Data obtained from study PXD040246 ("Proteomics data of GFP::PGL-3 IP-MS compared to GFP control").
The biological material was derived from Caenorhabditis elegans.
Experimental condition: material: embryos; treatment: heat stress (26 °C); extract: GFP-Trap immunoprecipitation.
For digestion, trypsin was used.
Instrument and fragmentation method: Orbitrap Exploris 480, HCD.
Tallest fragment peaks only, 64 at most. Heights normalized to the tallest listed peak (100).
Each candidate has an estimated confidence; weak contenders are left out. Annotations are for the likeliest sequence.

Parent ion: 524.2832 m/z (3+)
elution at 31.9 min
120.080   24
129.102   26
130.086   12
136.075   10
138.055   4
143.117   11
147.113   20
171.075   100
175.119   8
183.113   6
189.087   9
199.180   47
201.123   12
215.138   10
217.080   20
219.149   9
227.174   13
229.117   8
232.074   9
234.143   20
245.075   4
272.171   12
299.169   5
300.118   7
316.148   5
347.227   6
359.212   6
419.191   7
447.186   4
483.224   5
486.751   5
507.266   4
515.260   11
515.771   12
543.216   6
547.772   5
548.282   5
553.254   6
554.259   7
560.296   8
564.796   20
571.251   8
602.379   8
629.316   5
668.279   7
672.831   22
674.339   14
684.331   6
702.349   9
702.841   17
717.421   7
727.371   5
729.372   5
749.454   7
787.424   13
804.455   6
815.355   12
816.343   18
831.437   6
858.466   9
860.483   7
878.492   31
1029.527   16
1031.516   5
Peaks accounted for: y1 +R 175.119; y2 +P 272.171; y4 +C[+57.0215]K 560.296; y5 +N 674.339; y6 +L 787.424; y7 +A 858.466; y8++ +N 486.751; y9 +G 1029.527; y9++ 515.260; y10++ +V 564.796; y11++ +E 629.316; y12++ +S 672.831; y13++ +L 729.372; b2 +LL 227.174; a2 199.180; internal NAL 299.169; internal SEV 316.148
Best match: LLSEVGNALNC[+57.0215]KPR
Conf.: 99%
Monoisotopic mass: 1569.8297 Da; Explained intensity: 28%; Bond coverage: 12 of 13; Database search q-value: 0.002; Organism: Caenorhabditis elegans; Observed mass: 1569.828 Da; Order taken from the database: C11-K12